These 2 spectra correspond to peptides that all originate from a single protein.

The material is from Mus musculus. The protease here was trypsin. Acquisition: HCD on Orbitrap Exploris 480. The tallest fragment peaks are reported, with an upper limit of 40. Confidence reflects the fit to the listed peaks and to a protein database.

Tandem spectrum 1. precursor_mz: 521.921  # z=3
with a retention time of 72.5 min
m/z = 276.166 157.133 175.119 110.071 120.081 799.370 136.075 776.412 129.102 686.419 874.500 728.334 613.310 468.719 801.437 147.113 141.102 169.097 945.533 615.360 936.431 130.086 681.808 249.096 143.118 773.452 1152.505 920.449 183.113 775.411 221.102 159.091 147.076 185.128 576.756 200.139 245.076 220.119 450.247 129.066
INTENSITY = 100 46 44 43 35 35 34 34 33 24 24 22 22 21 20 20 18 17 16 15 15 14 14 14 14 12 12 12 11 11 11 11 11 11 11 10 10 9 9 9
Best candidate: ALQVSEHADYAGFR
Certainty: 99%
Labelled peaks: 175.12 (y1) | 450.25 (y4) | 613.31 (y5) | 728.33 (y6) | 799.37 (y7) | 936.43 (y8) | 468.72 (y8(2+)) | 1152.51 (y10) | 576.76 (y10(2+)) | 185.13 (b2) | 681.81 (y12-NH3(2+)) | 157.13 (a2) | 129.07 (int(AG)) | 110.07 (imm. H) | 120.08 (imm. F) | 136.08 (imm. Y)

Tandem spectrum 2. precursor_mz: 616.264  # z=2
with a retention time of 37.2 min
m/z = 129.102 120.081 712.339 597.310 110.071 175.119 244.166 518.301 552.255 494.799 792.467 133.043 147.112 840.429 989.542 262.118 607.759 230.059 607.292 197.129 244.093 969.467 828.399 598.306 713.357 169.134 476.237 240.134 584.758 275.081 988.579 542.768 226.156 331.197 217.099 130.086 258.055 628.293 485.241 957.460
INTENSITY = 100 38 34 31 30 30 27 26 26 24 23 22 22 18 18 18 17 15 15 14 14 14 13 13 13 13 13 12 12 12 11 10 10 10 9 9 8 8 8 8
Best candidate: C[Carbamidomethyl]NESLC[Carbamidomethyl]HSPK
Certainty: 99%
Labelled peaks: 147.11 (y1) | 244.17 (y2) | 331.20 (y3) | 628.29 (y5) | 828.40 (y7) | 957.46 (y8) | 275.08 (b2) | 129.10 (y1-H2O) | 130.09 (y1-NH3) | 226.16 (y2-H2O) | 258.06 (b2-NH3) | 133.04 (a1) | 607.76 (parent-NH3(2+)) | 110.07 (imm. H)

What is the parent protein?
Structural maintenance of chromosomes flexible hinge domain-containing protein 1 (Smchd1, Q6P5D8).